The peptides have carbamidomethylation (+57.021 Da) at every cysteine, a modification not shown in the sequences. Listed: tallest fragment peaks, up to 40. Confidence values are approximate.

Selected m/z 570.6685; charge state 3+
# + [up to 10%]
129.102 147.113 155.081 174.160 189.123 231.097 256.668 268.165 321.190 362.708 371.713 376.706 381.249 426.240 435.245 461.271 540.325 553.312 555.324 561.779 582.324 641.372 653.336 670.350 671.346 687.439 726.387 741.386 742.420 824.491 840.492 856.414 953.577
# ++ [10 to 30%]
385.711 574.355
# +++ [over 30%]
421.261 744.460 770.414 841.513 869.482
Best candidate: VGRQVTEVPGIINSLK, confident
Theoretical neutral mass: 1708.9836 Da; Intensity explained: 86%; Cleavages seen: 9 of 15; Measured neutral mass: 1708.984 Da; Residues the ladder does not order: V1-V5, N13-L15
Fragment assignments: 129.102: a2, 147.113: y1, 155.081: int PG, 231.097: int TE, 268.165: int PGI, 321.190: b6^2, 376.706: b7-H2O^2, 381.249: int PGII, 385.711: b7^2, 421.261: y8^2, 426.240: b8-H2O^2, 435.245: b8^2, 461.271: y4, 540.325: b5, 574.355: y5, 582.324: int PGIINS, 641.372: b6, 687.439: y6, 742.420: a7, 744.460: y7, 770.414: b7, 824.491: y8-NH3, 841.513: y8, 869.482: b8

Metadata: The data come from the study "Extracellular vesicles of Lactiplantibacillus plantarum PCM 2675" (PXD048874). Sample conditions: organism: Lactiplantibacillus plantarum; strain: PCM 2675; material: extracellular vesicles; medium: MRS agar. The digesting enzyme was trypsin. Run on Q Exactive HF.